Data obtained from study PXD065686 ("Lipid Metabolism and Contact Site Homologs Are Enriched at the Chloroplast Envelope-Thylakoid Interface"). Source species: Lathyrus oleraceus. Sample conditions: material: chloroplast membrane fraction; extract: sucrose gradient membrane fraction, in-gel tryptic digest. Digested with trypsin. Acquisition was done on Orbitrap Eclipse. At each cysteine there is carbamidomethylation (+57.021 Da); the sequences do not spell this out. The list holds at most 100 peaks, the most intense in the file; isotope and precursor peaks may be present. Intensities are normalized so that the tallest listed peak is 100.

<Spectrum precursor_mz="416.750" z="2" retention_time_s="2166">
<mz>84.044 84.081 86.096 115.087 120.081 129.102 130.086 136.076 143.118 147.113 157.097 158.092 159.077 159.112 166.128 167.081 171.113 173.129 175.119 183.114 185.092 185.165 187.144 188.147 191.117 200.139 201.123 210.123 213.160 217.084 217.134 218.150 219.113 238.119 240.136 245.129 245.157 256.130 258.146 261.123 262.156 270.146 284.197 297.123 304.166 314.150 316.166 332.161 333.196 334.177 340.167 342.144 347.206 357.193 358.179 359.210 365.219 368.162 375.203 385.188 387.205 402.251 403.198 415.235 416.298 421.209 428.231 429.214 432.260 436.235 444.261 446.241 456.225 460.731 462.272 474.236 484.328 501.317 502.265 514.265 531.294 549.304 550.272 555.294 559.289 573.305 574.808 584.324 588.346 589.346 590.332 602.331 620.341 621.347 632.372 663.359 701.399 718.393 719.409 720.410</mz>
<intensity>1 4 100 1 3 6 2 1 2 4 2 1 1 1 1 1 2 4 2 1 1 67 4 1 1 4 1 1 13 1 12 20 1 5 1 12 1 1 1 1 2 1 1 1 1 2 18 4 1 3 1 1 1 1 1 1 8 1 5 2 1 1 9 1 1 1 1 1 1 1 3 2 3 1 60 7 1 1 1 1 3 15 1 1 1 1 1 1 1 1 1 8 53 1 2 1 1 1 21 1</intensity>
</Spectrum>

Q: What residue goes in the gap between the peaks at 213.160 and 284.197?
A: The difference is 71.037, which corresponds to alanine (A), residue mass 71.037.

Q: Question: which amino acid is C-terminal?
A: K (lysine).

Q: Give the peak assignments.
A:
y1: 147.113
y2: 218.150
y3: 365.219
y4: 462.272
y5: 549.304
y6: 620.341
y7: 719.409
b2: 213.160
b3: 284.197
y1-H2O: 129.102
y1-NH3: 130.086
y2-H2O: 200.139
y2-NH3: 201.123
y3-H2O: 347.206
y4-H2O: 444.261
y5-H2O: 531.294
y6-H2O: 602.331
y7-H2O: 701.399
a2: 185.165
int VA-CO: 143.118
int SP-CO: 157.097
int AS: 159.077
int SP-H2O: 167.081
int VA: 171.113
int SP: 185.092
int FA-CO: 191.117
int PF-CO: 217.134
int FA: 219.113
int ASP-H2O: 238.119
int VAS-H2O: 240.136
int PF: 245.129
int ASP: 256.130
int VAS: 258.146
int SPF-H2O: 314.150
int PFA: 316.166
int SPF: 332.161
int ASPF: 403.198
Imm-K-NH3: 84.081
Imm-L/I: 86.096
Imm-F: 120.081
y6 M+1: 621.347
y7 M+1: 720.410

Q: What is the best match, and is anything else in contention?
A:
- IVASPFAK: 0.99

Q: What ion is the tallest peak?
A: Assignment for m/z 86.096: Imm-L/I, i.e. the immonium ion of leucine or isoleucine.